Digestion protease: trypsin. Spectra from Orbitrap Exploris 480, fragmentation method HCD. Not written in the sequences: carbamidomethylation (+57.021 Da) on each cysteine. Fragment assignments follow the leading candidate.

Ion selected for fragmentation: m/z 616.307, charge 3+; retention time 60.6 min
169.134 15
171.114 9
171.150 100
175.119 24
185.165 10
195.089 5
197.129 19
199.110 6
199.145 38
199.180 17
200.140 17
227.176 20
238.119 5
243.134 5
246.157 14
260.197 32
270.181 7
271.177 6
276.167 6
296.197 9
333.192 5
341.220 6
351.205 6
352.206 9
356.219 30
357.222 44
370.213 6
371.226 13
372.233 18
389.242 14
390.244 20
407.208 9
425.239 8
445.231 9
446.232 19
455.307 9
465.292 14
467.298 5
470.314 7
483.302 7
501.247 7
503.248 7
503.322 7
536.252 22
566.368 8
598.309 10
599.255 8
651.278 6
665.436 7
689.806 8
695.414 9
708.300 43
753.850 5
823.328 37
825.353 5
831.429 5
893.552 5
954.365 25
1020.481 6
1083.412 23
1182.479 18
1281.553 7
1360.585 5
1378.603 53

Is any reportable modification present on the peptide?
Nope.

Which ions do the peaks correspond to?
169.134	internal-PV-CO
171.114	internal-VA
171.150	a2
175.119	y1
197.129	internal-PV
199.145	b2
200.140	internal-AK
270.181	b3
271.177	internal-AAK
276.167	y2
296.197	internal-PVV
341.220	b4
407.208	y3
425.239	internal-PVVE
536.252	y4
566.368	b6
651.278	y5
665.436	b7
689.806	y12++
708.300	y6
753.850	y13++
823.328	y7
893.552	b9
954.365	y8
1083.412	y9
1182.479	y10
1281.553	y11
1360.585	y12-H2O
1378.603	y12

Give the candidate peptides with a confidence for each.
#1 VVAAKPVVEMDGDEMTR, confident, 99%

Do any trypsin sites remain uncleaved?
None present.